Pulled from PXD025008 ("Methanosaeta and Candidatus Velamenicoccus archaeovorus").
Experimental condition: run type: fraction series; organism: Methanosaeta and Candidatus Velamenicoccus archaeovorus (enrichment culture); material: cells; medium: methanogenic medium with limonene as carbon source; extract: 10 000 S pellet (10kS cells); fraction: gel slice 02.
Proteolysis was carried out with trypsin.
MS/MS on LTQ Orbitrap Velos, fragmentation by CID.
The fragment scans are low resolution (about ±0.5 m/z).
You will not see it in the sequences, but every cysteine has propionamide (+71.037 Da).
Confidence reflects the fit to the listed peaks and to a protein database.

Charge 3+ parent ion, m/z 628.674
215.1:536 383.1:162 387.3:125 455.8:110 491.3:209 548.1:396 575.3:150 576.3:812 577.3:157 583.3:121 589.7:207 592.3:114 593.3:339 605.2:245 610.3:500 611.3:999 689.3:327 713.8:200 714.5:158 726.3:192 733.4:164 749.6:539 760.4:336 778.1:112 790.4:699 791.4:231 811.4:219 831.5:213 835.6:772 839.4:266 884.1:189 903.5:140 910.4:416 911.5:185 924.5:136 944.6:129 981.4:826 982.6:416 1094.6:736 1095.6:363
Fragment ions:
b10 981.4
b12 2+ 576.3
b17 2+ 835.6
b11 1094.6
y8 790.4
b15 2+ 749.6
y2 215.1
b9 910.4
b10 iso1 982.6
b11 2+ 548.1
b11 iso1 1095.6
b8 839.4
y6 605.2
y8 iso1 791.4
a8 811.4
b10 2+ 491.3
b14 2+ 713.8
b7 726.3
b18 2+ 884.1
b9 iso1 911.5
y7 733.4
b4 383.1
y9 903.5
b16 2+ 778.1
b9 2+ 455.8
Match: GILVEDVLAAIGQFAGDPV
Match probability: 99%
PTMs: none
Theoretical neutral mass: 1883.0040 Da
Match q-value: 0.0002
Neutral mass: 1883.000 Da